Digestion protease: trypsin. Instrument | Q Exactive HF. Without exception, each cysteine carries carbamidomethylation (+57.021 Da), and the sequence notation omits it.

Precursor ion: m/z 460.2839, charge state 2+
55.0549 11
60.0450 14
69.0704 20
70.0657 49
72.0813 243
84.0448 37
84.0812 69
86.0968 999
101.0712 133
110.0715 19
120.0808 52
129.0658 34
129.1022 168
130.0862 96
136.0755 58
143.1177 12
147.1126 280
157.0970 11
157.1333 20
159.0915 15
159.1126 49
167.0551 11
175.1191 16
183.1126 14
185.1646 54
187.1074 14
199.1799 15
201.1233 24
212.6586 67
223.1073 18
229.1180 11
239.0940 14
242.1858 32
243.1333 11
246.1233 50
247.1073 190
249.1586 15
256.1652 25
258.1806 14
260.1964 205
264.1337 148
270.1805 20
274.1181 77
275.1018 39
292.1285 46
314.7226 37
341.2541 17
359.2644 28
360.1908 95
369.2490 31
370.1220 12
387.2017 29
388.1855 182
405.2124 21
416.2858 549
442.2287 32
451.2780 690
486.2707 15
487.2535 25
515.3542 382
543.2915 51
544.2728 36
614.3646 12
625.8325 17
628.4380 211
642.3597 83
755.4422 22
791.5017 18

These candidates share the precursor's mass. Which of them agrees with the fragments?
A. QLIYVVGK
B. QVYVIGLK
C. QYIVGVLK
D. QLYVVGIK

C, namely QYIVGVLK.

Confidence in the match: 0.99
Peak identities:
72.0813 V immonium
84.0448 Q-NH3 immonium
84.0812 K-NH3 immonium
86.0968 L/I immonium
101.0712 a1
129.1022 y1-H2O
130.0862 y1-NH3
136.0755 Y immonium
147.1126 y1
157.0970 int VG
242.1858 y2-H2O
256.1652 int VGV
258.1806 y5^2
260.1964 y2
264.1337 a2
270.1805 int IVG
274.1181 b2-H2O
275.1018 b2-NH3
292.1285 b2
314.7226 y6^2
341.2541 y3-H2O
359.2644 y3
369.2490 int IVGV
387.2017 b3-H2O
388.1855 b3-NH3
405.2124 b3
416.2858 y4
451.2780 prec-H2O^2
486.2707 b4-H2O
487.2535 b4-NH3
515.3542 y5
543.2915 b5-H2O
544.2728 b5-NH3
628.4380 y6
642.3597 b6-H2O
755.4422 b7-H2O
791.5017 y7